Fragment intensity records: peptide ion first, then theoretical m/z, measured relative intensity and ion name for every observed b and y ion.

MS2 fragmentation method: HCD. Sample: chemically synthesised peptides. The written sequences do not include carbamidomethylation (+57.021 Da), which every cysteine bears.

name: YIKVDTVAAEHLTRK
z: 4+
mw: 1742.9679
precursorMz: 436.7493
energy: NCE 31
mass_to_charge: [147.113, 277.155, 303.214, 309.179, 310.176, 327.706, 360.700, 392.227, 404.262, 405.250, 427.746, 445.753, 447.249, 447.578, 463.264, 489.947, 504.318, 512.799, 517.346, 527.642, 533.295, 563.322, 619.345, 620.836, 654.405, 670.370, 670.864, 720.393, 721.388, 734.418, 783.447, 854.484, 925.521]
rel_int: [21, 5, 4, 3, 2, 27, 3, 11, 13, 4, 29, 2, 2, 1, 100, 17, 5, 19, 21, 4, 2, 13, 7, 9, 13, 20, 14, 12, 4, 4, 6, 5, 5]
annotation: ["y1", "b2", "y2", "y8 3+", "b5 2+", "y5 2+", "b6 2+", "y6 2+", "y3", "b3", "y7 2+", "b8 2+", "y12 3+", "b12 3+", "y8 2+", "y13 3+", "b4", "y9 2+", "y4", "y14 3+", "b14 3+", "y10 2+", "b5", "y11 2+", "y5", "y12 2+", "b12 2+", "b6", "b13 2+", "y13 2+", "y6", "y7", "y8"]

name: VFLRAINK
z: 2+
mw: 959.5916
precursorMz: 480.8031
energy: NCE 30
mass_to_charge: [147.113, 247.144, 261.156, 294.187, 357.735, 360.228, 374.240, 407.750, 431.269, 445.277, 516.329, 587.366, 601.378, 700.450, 714.462, 814.493, 861.531]
rel_int: [60, 37, 48, 2, 7, 2, 3, 1, 61, 7, 14, 25, 22, 74, 100, 80, 64]
annotation: ["y1", "b2", "y2", "b5 2+", "y6 2+", "b3", "y3", "b7 2+", "y7 2+", "y4", "b4", "b5", "y5", "b6", "y6", "b7", "y7"]

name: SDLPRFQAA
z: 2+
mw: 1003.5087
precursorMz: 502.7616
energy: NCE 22
mass_to_charge: [161.092, 203.066, 289.151, 316.150, 345.190, 401.732, 413.203, 422.719, 436.219, 458.238, 569.304, 592.320, 689.373, 716.373, 802.457, 844.431, 915.468]
rel_int: [19, 17, 1, 25, 9, 21, 1, 12, 2, 32, 2, 4, 100, 3, 12, 25, 5]
annotation: ["y2", "b2", "y3", "b3", "y6 2+", "y7 2+", "b4", "b7 2+", "y4", "b8 2+", "b5", "y5", "y6", "b6", "y7", "b7", "b8"]

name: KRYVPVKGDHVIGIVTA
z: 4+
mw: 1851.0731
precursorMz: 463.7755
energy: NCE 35
mass_to_charge: [183.117, 191.103, 274.171, 285.203, 322.698, 372.232, 394.224, 427.247, 436.279, 448.267, 464.942, 483.949, 521.644, 522.303, 547.335, 588.349, 590.833, 640.367, 644.388, 696.909, 702.914, 725.420, 743.456, 781.962, 831.496, 1043.600]
rel_int: [2, 59, 3, 3, 5, 6, 25, 23, 2, 1, 10, 70, 6, 5, 11, 3, 100, 45, 1, 12, 2, 66, 5, 42, 5, 1]
annotation: ["b4 3+", "y2", "b4 2+", "b2", "b5 2+", "b6 2+", "b10 3+", "b11 3+", "b7 2+", "b3", "b12 3+", "b13 3+", "b14 3+", "b9 2+", "b4", "b16 3+", "b10 2+", "b11 2+", "b5", "b12 2+", "y14 2+", "b13 2+", "b6", "b14 2+", "b15 2+", "b9"]